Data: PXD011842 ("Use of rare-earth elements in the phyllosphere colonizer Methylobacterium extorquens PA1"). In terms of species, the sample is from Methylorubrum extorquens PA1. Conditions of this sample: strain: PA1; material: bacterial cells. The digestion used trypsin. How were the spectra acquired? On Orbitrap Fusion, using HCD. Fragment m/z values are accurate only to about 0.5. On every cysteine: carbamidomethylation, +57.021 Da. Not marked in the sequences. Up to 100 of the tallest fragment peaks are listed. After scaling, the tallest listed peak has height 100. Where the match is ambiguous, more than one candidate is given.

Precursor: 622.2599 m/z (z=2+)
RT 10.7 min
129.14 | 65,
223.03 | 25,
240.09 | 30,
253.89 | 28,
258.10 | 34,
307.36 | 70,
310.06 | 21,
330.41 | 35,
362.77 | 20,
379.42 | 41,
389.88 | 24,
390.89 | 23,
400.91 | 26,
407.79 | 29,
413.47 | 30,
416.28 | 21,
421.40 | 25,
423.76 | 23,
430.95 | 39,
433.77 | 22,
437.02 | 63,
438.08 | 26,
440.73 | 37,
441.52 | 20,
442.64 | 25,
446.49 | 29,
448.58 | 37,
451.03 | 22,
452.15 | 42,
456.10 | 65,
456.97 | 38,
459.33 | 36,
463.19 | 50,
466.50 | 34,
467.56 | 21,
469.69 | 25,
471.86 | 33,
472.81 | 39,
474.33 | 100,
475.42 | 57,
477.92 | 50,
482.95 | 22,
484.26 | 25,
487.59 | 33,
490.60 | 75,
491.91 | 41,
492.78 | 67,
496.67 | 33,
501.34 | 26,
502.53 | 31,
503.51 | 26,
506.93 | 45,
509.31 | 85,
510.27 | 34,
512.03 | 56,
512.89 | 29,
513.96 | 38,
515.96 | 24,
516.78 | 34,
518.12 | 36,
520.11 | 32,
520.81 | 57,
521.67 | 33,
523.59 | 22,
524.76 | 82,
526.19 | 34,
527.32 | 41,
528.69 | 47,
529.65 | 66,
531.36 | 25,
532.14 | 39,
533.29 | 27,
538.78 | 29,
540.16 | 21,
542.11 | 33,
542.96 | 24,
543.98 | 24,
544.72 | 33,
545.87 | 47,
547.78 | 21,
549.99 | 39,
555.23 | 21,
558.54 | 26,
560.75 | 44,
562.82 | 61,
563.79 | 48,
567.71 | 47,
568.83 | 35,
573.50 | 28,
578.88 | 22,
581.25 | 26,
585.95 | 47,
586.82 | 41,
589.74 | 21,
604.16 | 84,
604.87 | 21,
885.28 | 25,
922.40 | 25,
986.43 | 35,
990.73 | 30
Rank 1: EKTGAGMM[Oxidation]DCK
Probability correct: 70%
Runners-up: EKTGAGM[Oxidation]MDCK, probability 20%
These differ only in where the modification sits.
Assignments (first sequence):
379.42 → y(6)++
885.28 → y(8) +GA
986.43 → y(9) +T
258.10 → b(2) +EK
416.28 → b(4) +TG
129.14 → y(1)-H2O
240.09 → b(2)-H2O